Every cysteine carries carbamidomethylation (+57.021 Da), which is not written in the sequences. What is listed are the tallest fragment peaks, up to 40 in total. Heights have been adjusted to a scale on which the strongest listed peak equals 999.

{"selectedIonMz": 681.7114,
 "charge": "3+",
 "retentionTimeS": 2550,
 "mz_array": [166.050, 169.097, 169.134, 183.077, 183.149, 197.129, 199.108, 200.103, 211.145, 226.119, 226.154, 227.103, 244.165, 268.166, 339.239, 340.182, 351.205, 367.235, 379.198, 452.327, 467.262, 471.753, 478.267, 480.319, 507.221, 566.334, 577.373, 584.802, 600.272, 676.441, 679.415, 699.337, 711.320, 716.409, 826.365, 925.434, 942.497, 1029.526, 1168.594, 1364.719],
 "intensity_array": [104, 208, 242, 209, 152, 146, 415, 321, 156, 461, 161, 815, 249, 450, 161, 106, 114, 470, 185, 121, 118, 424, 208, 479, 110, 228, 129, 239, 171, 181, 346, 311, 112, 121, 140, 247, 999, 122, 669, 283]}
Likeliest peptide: AQPAVVLPVPQ[Deamidated]PEIMEVPK 0.90
Molecular formula: C94H155N21O27S
Monoisotopic mass: 2042.1122 Da
Error: +0.1 ppm
Bonds covered: 8 of 18
Organism: Homo sapiens
Neutral mass: 2042.112 Da
Ion assignments: 183.077 [b2-NH3], 200.103 [b2], 226.154 [y2-H2O], 244.165 [y2], 268.166 [int. PAV], 367.235 [int. PAVV], 467.262 [b5], 471.753 [y8^2], 480.319 [int. PAVVL], 566.334 [b6], 577.373 [int. PAVVLP], 584.802 [y10^2], 600.272 [int. PEIME], 679.415 [b7], 699.337 [int. PEIMEV], 716.409 [y6], 942.497 [y8], 1168.594 [y10], 1364.719 [y12]

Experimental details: Source species: Homo sapiens. Experimental condition: material: breast milk. The technique used to fragment the peptides was HCD.